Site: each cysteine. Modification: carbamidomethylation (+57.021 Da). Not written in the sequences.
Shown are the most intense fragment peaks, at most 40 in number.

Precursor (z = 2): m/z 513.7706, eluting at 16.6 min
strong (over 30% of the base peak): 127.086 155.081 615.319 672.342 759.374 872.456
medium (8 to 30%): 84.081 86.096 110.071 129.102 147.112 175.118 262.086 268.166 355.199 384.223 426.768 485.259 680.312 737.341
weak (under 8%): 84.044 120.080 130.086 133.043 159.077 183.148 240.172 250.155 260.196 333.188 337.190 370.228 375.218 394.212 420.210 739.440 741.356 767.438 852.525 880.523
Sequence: GPLSGPGQTGR
Confidence: 99%
PTMs: none
Molecular formula: C42H71N15O15
Matched intensity: 69%
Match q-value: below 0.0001
From protein: Filamin/ABP280 repeat-containing protein (TGME49_271780, S8F1N8)
Location: 1332-1342
Taxon: Toxoplasma gondii
Order not fixed by the main ion series: P6-Q8, T9-G10
Ion assignments: y1 = 175.118, y3 = 333.188, y6 = 615.319, y7 = 672.342, y8 = 759.374, y9 = 872.456, y10^2 = 485.259, b2 = 155.081, b3 = 268.166, b4 = 355.199, b3-H2O = 250.155, b4-H2O = 337.190, b5-H2O = 394.212, a2 = 127.086, a3 = 240.172, int. TG = 159.077, immonium Q-NH3 = 84.044, immonium L/I = 86.096

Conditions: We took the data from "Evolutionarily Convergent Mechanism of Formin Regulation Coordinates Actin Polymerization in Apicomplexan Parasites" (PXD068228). The sample comes from Toxoplasma gondii ME49. The enzyme used for digestion was trypsin. The spectra were recorded on Orbitrap Eclipse.